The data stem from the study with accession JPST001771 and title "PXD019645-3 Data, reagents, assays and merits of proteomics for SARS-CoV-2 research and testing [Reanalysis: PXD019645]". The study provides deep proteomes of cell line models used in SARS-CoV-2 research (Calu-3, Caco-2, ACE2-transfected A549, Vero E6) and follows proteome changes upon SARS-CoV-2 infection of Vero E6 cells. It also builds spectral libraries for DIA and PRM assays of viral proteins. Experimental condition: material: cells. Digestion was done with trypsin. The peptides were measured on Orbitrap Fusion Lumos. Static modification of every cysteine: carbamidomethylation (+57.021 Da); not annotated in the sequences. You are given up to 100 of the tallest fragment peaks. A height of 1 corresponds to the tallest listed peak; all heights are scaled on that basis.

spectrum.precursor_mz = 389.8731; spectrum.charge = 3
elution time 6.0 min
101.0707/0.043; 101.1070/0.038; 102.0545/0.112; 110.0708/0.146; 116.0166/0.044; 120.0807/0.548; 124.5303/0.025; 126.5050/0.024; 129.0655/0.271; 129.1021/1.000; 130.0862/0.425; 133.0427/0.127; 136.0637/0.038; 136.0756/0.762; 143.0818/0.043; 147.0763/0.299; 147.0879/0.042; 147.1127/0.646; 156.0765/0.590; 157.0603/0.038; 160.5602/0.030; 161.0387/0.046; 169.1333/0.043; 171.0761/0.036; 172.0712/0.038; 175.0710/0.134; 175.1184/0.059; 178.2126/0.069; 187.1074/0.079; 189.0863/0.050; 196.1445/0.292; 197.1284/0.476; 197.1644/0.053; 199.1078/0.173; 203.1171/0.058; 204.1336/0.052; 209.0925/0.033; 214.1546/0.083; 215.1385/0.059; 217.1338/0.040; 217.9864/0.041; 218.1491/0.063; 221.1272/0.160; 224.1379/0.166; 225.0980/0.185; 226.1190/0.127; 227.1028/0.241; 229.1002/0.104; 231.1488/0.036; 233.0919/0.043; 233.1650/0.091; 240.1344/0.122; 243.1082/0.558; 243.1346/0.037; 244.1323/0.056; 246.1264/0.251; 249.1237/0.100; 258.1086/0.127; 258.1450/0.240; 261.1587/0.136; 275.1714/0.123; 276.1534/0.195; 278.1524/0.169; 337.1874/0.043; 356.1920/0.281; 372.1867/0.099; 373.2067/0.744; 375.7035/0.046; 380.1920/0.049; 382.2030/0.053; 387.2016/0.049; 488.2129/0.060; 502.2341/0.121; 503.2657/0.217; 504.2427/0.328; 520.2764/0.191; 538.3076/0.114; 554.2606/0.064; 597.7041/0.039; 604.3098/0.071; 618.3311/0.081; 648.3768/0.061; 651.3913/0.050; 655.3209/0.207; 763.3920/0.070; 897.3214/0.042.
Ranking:
1. QIYDKFPEK 0.99
Modifications: none
Calculated monoisotopic mass: 1166.5972 Da
Bonds covered: 6 of 8
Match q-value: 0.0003
Residues the ladder does not order: Q1-Y3
Ions assigned: 147.1127 = y(1) | 276.1534 = y(2) | 373.2067 = y(3) | 187.1074 = y(3)++ | 520.2764 = y(4) | 648.3768 = y(5) | 763.3920 = y(6) | 382.2030 = y(6)++ | 129.1021 = y(1)-H2O | 130.0862 = y(1)-NH3 | 258.1450 = y(2)-H2O | 224.1379 = b(2)-H2O | 387.2016 = b(3)-H2O | 502.2341 = b(4)-H2O | 101.0707 = a(1) | 214.1546 = a(2) | 554.2606 = internal YDKF | 101.1070 = immonium K | 102.0545 = immonium E | 120.0807 = immonium F | 136.0756 = immonium Y